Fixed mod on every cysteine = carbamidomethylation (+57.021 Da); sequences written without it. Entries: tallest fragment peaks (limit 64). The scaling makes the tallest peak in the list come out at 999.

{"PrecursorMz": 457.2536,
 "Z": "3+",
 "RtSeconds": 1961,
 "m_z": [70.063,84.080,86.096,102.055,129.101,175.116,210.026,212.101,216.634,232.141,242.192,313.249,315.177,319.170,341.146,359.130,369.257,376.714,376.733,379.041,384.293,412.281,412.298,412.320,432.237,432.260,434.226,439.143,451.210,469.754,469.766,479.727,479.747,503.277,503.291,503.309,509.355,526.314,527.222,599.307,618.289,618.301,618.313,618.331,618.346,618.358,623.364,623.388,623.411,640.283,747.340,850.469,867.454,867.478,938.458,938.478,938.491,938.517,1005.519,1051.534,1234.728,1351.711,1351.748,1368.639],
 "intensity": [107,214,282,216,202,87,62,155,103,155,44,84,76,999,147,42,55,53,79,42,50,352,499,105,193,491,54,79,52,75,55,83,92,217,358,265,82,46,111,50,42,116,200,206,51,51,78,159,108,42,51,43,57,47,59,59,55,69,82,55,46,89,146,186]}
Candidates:
#1 KLGLPNEDALSGR [confident, 99%]
Mods: none | Elemental formula: C58H100N18O20 | Calculated mass: 1368.7361 Da | Bond coverage: 8 of 12 | Precursor neutral mass: 1368.739 Da | Order taken from the database: K1-L4, P5-N6
Annotated peaks: y(1) = 175.116; y(2) = 232.141; y(3) = 319.170; y(4) = 432.260; y(4)++ = 216.634; y(5) = 503.291; y(6) = 618.313; y(9)++ = 479.727; b(4) = 412.298; b(6) = 623.388; b(7)++ = 376.714; b(8) = 867.454; b(8)++ = 434.226; b(9) = 938.491; b(9)++ = 469.754; a(4) = 384.293; int(PN) = 212.101; int(PNE) = 341.146; immonium P = 70.063; immonium K-NH3 = 84.080; immonium L/I = 86.096; immonium E = 102.055

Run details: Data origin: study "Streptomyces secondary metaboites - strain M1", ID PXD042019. The biological material was derived from Streptomyces globisporus. Sample details: strain: M1 (rhizosphere isolate); material: mycelium (intracellular proteins); time: 3 days; extract: tryptic/Lys-C peptides of TCA-precipitated protein. Peptides were produced with trypsin as the protease. Run on TripleTOF 5600.